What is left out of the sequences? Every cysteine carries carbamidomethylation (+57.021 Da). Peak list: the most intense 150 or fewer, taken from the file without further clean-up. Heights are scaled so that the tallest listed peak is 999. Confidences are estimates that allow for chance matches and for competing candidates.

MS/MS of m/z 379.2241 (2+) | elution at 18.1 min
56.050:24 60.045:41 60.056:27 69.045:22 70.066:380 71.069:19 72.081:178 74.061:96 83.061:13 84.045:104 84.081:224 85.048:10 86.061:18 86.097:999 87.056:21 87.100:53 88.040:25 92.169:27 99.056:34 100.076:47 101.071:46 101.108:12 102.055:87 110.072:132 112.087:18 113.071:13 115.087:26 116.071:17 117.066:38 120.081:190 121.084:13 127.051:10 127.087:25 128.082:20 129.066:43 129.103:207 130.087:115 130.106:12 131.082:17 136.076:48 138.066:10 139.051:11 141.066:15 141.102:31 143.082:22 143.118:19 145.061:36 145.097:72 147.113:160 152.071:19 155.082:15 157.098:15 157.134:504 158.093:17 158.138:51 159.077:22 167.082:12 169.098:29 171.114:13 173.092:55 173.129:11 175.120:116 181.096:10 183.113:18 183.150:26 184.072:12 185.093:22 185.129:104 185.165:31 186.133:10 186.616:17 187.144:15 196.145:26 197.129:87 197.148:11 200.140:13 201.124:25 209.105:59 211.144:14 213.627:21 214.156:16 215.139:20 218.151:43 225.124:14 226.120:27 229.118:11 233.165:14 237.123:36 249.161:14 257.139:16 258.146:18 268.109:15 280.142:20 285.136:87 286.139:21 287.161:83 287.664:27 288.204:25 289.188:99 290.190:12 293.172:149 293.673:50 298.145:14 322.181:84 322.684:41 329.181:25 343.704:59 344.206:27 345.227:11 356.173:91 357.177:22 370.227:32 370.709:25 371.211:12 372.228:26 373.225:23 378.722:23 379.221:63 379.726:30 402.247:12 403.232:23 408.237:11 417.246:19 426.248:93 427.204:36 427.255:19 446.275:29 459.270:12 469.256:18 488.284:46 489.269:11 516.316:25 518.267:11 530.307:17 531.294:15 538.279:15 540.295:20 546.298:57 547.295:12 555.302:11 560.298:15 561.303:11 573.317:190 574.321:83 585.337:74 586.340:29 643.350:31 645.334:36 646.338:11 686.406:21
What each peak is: [(84.081, "imm. K-NH3"), (86.097, "imm. L/I"), (87.100, "imm. L/I 13C"), (101.108, "imm. K"), (110.072, "imm. H"), (115.087, "internal AA-CO"), (120.081, "imm. F"), (121.084, "imm. F 13C"), (129.103, "y(1)-H2O+"), (130.087, "y(1)-NH3+"), (130.106, "y(1)-H2O+ 13C"), (143.082, "internal AA"), (147.113, "y(1)+"), (157.134, "a(2)+"), (158.138, "a(2)+ 13C"), (185.129, "b(2)+"), (186.133, "b(2)+ 13C"), (200.140, "y(2)-H2O+"), (201.124, "y(2)-NH3+"), (209.105, "internal HA"), (213.627, "y(4)++"), (218.151, "y(2)+"), (257.139, "internal FH-CO"), (280.142, "internal HAA"), (285.136, "internal FH"), (286.139, "internal FH 13C"), (287.161, "y(5)++"), (287.664, "y(5)++ 13C"), (289.188, "y(3)+"), (290.190, "y(3)+ 13C"), (343.704, "y(6)++"), (344.206, "y(6)++ 13C"), (356.173, "internal FHA"), (357.177, "internal FHA 13C"), (370.709, "p-NH3++"), (371.211, "p-NH3++ 13C"), (379.221, "p++"), (379.726, "p++ 13C"), (408.237, "y(4)-H2O+"), (426.248, "y(4)+"), (427.255, "y(4)+ 13C"), (469.256, "b(4)+"), (540.295, "b(5)+"), (573.317, "y(5)+"), (574.321, "y(5)+ 13C"), (686.406, "y(6)+")]
Candidate sequences:
1) ALFHAAK 99%
Modifications: none; Molecular formula: C36H56N10O8; Monoisotopic mass: 756.4283 Da; Precursor error: +7.1 ppm; Backbone bonds with an ion: 6 of 6; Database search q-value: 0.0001; Protein match: Gamma-soluble NSF attachment protein (Napg, Q9CWZ7); Position in protein: 70-76; Protein's organism: Mus musculus

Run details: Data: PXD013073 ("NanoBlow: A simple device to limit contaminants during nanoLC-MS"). Sample origin: Mus musculus. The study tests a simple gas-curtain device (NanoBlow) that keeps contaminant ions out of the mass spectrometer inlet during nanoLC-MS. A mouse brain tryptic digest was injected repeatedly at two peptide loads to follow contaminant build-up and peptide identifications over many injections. Experimental condition: material: brain tryptic digest; dose: 100 ng peptide injected. Digestion enzyme: trypsin. Acquisition details: instrument Q Exactive, fragmentation HCD.